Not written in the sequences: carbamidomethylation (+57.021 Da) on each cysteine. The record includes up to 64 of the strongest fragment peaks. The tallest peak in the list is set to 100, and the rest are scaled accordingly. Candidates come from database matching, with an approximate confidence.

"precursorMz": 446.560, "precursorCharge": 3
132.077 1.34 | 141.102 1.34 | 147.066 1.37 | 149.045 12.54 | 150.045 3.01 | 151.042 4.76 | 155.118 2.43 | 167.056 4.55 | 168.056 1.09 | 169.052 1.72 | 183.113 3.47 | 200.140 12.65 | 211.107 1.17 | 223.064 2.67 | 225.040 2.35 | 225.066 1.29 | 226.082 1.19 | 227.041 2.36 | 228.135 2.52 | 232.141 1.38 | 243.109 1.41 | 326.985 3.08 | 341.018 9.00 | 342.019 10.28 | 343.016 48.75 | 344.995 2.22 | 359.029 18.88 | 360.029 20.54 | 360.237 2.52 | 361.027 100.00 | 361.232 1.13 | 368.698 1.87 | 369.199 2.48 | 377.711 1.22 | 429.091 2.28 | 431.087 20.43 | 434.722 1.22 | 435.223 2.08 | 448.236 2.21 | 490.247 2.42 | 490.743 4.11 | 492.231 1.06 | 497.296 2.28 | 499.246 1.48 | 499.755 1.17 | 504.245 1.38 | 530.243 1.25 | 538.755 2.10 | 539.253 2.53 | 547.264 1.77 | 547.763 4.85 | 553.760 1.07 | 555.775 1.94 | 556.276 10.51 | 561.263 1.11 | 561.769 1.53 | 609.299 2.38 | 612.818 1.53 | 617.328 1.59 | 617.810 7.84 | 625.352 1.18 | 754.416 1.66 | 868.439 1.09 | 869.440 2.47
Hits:
1) NLNQDQQHGRK (probable, 90%)
Mods: none; Elemental formula: C53H88N22O19; Monoisotopic mass: 1336.6596 Da; Explained intensity: 8%; Bonds covered: 5 of 10; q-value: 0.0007; Precursor neutral mass: 1336.658 Da
Fragment annotation:
| m/z | ion |
|---|---|
| 360.237 | y3 |
| 497.296 | y4 |
| 625.352 | y5 |
| 868.439 | y7 |
| 434.722 | y7++ |
| 555.775 | y9++ |
| 228.135 | b2 |
| 368.698 | y6-NH3++ |
| 547.264 | y9-NH3++ |
| 211.107 | b2-NH3 |
| 200.140 | a2 |

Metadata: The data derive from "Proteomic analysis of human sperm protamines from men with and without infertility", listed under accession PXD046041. The sample material stems from Homo sapiens. Sample conditions: material: sperm; extract: acid-extracted protamines, gel bands of protamine 1 and 2. Enzyme: trypsin. The measurements were made on Orbitrap Fusion Lumos.